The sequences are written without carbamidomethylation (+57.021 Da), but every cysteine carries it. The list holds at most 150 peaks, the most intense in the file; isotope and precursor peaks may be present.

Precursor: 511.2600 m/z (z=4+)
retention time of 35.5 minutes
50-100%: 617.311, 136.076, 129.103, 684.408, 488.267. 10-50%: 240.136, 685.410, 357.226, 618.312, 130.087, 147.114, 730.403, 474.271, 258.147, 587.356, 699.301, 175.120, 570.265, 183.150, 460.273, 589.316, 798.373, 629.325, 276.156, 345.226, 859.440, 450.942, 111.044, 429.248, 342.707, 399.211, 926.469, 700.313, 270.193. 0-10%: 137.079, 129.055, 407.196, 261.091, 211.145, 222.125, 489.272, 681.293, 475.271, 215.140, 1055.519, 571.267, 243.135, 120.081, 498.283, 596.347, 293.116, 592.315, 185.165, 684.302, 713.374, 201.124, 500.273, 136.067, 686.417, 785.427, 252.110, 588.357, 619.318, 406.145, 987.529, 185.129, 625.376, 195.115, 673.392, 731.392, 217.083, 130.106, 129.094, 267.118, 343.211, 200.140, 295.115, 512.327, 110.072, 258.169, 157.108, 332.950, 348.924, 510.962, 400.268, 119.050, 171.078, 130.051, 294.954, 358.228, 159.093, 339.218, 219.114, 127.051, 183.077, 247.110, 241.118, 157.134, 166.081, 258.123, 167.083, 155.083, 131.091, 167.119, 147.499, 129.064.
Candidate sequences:
- RLSMEIEKEKVEYMEK (confidence 90%)
Mods: none
Molecular formula: C88H148N22O29S2
Monoisotopic mass: 2041.0224 Da
Precursor mass error: -5.6 ppm
Share of listed intensity explained: 59%
Bond coverage: 15 of 15
Neutral mass: 2041.011 Da
Fragment ions: 129.103 = y1-H2O; 130.087 = y1-NH3; 130.106 = y1-H2O iso1; 131.091 = y1-NH3 iso1; 136.076 = immonium Y; 137.079 = immonium Y iso1; 147.114 = y1; 201.124 = int(LS); 215.140 = int(EI-CO); 243.135 = int(EI); 258.147 = y2-H2O; 261.091 = int(ME); 267.118 = int(YM-CO); 270.193 = b2; 276.156 = y2; 293.116 = int(EY); 295.115 = int(YM); 339.218 = b3-H2O; 357.226 = b3; 358.228 = b3 iso1; 407.196 = y3; 460.273 = a4; 488.267 = b4; 489.272 = b4 iso1; 500.273 = int(EIEK); 570.265 = y4; 571.267 = y4 iso1; 589.316 = a5; 592.315 = y9++; 617.311 = b5; 618.312 = b5 iso1; 619.318 = b5 iso2; 629.325 = y15+++; 681.293 = y5-H2O; 699.301 = y5; 713.374 = y11++; 730.403 = b6; 798.373 = y6; 859.440 = b7; 926.469 = y7; 987.529 = b8; 1055.519 = y8

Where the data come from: Source species: Homo sapiens. Protein digestion was performed with trypsin. Fragmentation | HCD.